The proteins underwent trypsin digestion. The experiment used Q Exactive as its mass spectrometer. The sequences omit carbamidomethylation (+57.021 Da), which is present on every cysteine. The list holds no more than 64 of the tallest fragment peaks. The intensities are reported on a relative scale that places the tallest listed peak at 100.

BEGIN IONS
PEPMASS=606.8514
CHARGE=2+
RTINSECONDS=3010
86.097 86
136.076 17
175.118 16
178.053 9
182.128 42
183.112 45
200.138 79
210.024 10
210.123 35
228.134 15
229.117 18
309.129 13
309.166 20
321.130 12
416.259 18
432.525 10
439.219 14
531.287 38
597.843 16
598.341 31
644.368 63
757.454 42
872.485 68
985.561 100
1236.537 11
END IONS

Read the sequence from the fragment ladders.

A neutral mass of 1211.688 Da follows from the precursor at m/z 606.8514 with charge 2+.

Starting from water plus a proton (19.018), the y series reads from the C-terminus:
y1 175.118: +156.100 = R
y3 416.259: +241.141 = perhaps L/I + Q (order unknown)
y4 531.287: +115.028 = D
y5 644.368: +113.081 = L/I
y6 757.454: +113.086 = L/I
y7 872.485: +115.031 = D
y8 985.561: +113.076 = L/I
Gap between the last y ion and the whole peptide (MH+): 227.13 = perhaps A + R, or L/I + N, or Q + V (order unknown)

Sequence with mass gaps: [227.13]LDLLD[241.141]R. Mass does not tell L from I, so L stands for either.

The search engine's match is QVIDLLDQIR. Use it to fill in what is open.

QV weighs 227.127, for the gap of 227.13.
QI weighs 241.143, for the gap of 241.141.
Whole peptide: calculated 1211.687 Da, measured 1211.688.

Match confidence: firm, 99%
Peak labels: y8 at 985.561 | imm L/I at 86.097 | a2 at 200.138 | y7 at 872.485 | y5 at 644.368 | y6 at 757.454 | y4 at 531.287 | b2-H2O at 210.123 | precursor-NH3(2+) at 598.341 | ID internal at 229.117 | y3 at 416.259 | y1 at 175.118 | precursor-H2O(2+) at 597.843 | b2 at 228.134 | b4-NH3 at 439.219